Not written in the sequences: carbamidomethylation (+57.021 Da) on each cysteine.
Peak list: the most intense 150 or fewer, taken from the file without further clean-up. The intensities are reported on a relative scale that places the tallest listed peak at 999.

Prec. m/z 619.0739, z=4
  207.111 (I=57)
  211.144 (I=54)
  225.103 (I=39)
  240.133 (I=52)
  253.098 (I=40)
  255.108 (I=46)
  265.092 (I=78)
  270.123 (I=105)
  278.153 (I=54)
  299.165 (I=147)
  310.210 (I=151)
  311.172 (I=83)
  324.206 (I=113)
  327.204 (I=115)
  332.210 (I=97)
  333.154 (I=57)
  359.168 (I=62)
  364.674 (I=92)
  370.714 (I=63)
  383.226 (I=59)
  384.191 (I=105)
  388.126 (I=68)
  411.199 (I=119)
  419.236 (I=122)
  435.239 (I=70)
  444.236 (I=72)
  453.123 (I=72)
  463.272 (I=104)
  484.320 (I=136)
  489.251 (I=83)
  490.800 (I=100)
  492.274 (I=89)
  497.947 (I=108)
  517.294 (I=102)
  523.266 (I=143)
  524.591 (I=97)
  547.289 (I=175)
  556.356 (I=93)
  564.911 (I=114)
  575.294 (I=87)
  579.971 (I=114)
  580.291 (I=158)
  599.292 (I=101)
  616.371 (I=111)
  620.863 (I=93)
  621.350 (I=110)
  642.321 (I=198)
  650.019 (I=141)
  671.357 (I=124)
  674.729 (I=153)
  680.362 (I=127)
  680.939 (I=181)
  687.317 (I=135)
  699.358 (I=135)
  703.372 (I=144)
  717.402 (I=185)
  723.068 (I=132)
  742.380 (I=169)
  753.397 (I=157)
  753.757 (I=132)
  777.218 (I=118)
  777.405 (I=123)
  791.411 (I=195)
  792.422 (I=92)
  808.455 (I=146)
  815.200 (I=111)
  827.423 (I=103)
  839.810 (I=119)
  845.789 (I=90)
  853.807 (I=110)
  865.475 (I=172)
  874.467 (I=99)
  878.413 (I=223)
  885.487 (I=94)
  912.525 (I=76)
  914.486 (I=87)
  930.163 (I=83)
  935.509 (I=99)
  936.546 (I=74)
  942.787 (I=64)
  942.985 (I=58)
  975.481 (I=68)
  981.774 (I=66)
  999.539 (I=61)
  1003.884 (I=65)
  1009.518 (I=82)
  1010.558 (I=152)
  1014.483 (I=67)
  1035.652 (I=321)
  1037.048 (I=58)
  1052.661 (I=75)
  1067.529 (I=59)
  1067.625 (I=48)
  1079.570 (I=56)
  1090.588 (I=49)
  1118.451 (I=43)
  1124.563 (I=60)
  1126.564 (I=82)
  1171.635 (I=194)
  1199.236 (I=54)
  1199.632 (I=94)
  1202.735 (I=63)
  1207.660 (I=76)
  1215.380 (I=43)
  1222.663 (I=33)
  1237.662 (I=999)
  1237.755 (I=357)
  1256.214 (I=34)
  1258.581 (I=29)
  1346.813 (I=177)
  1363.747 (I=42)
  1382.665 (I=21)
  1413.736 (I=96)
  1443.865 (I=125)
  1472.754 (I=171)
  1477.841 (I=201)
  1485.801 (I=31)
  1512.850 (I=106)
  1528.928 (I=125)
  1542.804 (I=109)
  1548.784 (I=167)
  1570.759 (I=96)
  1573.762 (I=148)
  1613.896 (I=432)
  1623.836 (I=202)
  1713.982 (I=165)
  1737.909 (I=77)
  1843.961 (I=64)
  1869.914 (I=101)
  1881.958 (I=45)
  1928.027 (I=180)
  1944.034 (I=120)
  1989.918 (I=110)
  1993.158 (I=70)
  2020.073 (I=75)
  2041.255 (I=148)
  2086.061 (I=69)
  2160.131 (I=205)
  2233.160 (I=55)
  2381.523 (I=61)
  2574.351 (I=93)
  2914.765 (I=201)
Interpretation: QWSQCAVHLRPPGAPAGLQPFR
Conf.: fairly confident
Monoisotopic mass: 2472.2597 Da | Error: +2.7 ppm | Share of listed intensity explained: 9% | Backbone bonds with an ion: 8 of 21 | Protein match: Kelch repeat and BTB domain-containing protein 11 (Kbtbd11, Q8BNW9) | Protein positions: 541-562 | Protein's organism: Mus musculus | Measured neutral mass: 2472.266 Da | Residues the ladder does not order: Q1-Q4, C5-V7, H8-L9, P11-A14, P15-A16, G17-L18, P20-R22
Matched peaks: [(419.236, "y(3)"), (547.289, "y(4)"), (717.402, "y(6)"), (885.487, "y(8)"), (1067.529, "b(20)-H2O²⁺"), (1207.660, "y(12)"), (1363.747, "y(13)"), (1570.759, "b(14)-H2O"), (1613.896, "y(15)"), (1944.034, "y(18)")]

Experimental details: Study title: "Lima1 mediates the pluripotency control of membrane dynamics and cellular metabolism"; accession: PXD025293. The sample was sourced from Mus musculus. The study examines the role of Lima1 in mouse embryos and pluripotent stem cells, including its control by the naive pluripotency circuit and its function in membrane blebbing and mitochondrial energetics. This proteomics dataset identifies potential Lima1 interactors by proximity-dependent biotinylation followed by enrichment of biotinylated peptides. Experimental condition: treatment: proximity-dependent biotinylation of Lima1 interactors; extract: anti-biotin antibody enrichment of biotinylated peptides. Proteins were subjected to digestion with trypsin. Data acquired on timsTOF Pro. Multiply charged fragments may be listed at their singly charged m/z, since the data were charge-deconvoluted.